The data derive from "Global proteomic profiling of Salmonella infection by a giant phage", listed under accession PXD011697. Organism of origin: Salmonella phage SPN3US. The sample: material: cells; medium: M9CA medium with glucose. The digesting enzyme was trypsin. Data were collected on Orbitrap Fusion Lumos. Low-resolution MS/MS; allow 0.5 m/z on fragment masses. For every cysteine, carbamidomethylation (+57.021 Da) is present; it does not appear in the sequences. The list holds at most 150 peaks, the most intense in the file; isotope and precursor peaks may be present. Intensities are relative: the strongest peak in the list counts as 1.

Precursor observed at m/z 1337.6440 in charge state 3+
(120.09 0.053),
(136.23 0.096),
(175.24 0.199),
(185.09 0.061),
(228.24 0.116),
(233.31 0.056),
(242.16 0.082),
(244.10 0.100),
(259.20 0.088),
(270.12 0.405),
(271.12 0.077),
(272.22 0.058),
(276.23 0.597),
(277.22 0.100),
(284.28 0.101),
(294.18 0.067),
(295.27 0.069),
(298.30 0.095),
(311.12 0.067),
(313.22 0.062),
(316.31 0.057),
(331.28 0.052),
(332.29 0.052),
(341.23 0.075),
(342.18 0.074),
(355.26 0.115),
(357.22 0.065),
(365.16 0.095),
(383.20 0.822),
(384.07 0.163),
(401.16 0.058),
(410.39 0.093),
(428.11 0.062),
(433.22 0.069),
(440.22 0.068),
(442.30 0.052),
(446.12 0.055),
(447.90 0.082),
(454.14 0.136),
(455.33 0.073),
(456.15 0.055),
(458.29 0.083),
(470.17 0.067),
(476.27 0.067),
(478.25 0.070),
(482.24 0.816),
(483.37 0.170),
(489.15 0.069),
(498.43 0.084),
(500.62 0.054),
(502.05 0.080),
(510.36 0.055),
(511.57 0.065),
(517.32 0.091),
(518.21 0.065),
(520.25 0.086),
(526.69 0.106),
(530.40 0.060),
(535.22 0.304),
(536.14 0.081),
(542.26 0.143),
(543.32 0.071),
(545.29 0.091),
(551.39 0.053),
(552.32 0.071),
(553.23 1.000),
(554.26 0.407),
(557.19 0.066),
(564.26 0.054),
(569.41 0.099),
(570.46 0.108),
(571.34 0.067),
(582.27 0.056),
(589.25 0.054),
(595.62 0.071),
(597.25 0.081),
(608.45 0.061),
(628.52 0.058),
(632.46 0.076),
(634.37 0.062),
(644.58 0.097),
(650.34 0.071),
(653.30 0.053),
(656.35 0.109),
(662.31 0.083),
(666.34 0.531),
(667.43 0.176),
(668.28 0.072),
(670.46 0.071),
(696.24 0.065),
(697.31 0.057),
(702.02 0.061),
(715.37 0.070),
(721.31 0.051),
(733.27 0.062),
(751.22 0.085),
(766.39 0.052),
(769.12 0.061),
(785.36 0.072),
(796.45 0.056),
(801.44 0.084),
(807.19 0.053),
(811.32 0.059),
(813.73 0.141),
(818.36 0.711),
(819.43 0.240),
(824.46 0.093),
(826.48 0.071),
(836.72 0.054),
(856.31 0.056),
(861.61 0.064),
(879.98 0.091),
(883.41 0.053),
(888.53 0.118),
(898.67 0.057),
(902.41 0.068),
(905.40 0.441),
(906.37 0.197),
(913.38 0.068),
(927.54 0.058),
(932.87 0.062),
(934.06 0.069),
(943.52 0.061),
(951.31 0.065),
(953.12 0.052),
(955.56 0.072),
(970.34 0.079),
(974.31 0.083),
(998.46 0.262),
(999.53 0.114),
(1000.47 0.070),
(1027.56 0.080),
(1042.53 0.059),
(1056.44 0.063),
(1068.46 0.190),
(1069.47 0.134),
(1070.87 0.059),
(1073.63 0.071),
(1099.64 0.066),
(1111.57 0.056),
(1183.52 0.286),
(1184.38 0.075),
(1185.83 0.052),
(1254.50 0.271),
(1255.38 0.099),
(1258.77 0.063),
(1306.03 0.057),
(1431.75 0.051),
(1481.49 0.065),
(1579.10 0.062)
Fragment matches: immonium F 120.09 | y1 175.24 | a2 242.16 | y2-NH3 or y5-H2O++ 259.20 | b2 270.12 | y2 276.23 | a3 355.26 | b3-H2O 365.16 | b3 383.20 | b3 isotope 384.07 | b4 482.24 | b4 isotope 483.37 | y5-H2O 517.32 | y5 535.22 | y5 isotope 536.14 | b5 553.23 | b5 isotope 554.26 | y6 650.34 | b6 666.34 | b6 isotope 667.43 | y7 721.31 | b7-NH3 796.45 | y8 818.36 | y8 isotope 819.43 | y9 905.40 | y9 isotope 906.37 | b8 927.54 | b9 998.46 | b9 isotope 999.53 | y10 1068.46 | y10 isotope 1069.47 | y11 1183.52 | y11 isotope 1184.38 | y12 1254.50 | y12 isotope 1255.38
Potential peptides:
- (+26.02)-DQLVALFNAANSGLSSPLTAADVTFGAVADYSPADSGDTR [40%]
Precursor neutral mass: 4009.910 Da